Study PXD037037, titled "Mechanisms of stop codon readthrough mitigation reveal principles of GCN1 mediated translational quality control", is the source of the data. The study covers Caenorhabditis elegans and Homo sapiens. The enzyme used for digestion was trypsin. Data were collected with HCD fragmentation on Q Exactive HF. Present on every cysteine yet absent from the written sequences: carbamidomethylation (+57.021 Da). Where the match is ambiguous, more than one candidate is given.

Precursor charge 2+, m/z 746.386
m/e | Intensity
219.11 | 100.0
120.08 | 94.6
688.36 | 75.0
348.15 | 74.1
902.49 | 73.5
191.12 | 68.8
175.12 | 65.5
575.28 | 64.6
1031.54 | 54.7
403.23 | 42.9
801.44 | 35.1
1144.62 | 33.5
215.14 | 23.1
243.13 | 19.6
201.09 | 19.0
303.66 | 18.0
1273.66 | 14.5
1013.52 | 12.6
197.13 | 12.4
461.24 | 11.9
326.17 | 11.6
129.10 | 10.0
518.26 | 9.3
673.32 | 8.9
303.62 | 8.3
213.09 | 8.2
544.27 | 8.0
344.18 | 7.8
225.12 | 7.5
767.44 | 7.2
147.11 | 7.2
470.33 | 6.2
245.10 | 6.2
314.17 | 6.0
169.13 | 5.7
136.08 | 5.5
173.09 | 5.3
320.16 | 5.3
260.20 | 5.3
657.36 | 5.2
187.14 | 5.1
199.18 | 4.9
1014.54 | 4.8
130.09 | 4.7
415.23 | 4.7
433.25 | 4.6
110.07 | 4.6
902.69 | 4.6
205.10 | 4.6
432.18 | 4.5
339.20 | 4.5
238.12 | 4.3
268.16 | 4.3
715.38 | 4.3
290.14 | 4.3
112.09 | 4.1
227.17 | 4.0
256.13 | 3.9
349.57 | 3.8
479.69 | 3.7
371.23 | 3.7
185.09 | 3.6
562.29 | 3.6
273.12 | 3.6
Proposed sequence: FAELETILGDIDR [very strong, 99%]
PTMs: none
Chemical formula: C66H106N16O23
Calculated monoisotopic mass: 1490.7617 Da
Explained intensity: 83%
Taxon: Homo sapiens
Neutral mass: 1490.757 Da
Residues whose order the peaks leave open: F1-A2
Peak identities: b2 (219.11), imm. F (120.08), y6 (688.36), b3 (348.15), y8 (902.49), a2 (191.12), y1 (175.12), y5 (575.28), y9 (1031.54), y3 (403.23), y7 (801.44), y10 (1144.62), internal TI (215.14), internal EL (243.13), internal AE (201.09), y11 (1273.66), y9-H2O (1013.52), internal TI-H2O (197.13), b4 (461.24), y4 (518.26), b6-H2O (673.32), internal EL-H2O (225.12), internal AEL (314.17), internal AE-CO (173.09), a3 (320.16), internal TI-CO (187.14), internal IL-CO (199.18), a4 (433.25), y2 (290.14), imm. R-NH3 (112.09), internal IL (227.17), y2-NH3 (273.12)